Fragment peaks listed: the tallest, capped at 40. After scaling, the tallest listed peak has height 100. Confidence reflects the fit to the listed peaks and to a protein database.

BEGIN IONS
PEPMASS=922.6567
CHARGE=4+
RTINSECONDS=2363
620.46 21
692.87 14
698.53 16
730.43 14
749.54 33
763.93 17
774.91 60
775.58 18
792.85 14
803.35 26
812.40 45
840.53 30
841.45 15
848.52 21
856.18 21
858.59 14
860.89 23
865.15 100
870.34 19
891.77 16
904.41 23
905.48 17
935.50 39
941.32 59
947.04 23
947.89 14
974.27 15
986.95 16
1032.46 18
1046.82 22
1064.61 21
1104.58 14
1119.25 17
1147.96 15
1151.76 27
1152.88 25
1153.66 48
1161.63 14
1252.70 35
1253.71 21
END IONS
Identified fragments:
620.46  y6
730.43  b6
749.54  y7
774.91  b20(3+)
812.40  b21(3+)
848.52  y8
856.18  b15(2+)
935.50  y9
1064.61  y10
1151.76  y11
1161.63  b20(2+)
1252.70  y12
1253.71  y12+i
Possible peptides:
* TEPQHHIGNQTESNHDEDHDITSESVESAESVK selected as M+1: 0.45
* TEPQHHIGN[Deamidated]QTESNHDEDHDITSESVESAESVK: 0.15
* TEPQHHIGNQTESN[Deamidated]HDEDHDITSESVESAESVK: 0.10
* TEPQHHIGNQ[Deamidated]TESNHDEDHDITSESVESAESVK: 0.10
Measured neutral mass: 3686.598 Da (M+1 peak)

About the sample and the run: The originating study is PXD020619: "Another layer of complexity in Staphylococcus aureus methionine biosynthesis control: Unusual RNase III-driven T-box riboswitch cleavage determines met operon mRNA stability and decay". The biological source of the sample is Staphylococcus aureus subsp. aureus str. Newman. The sample: strain: Newman; material: cells; medium: chemically defined medium without methionine; treatment: methionine addition after methionine deprivation; dose: 10 mM methionine; time: 60 min after methionine addition; method: Orbitrap Elite, label-free. Protein cleavage by trypsin. Fragmentation = CID. Fragment tolerance: 0.5 m/z.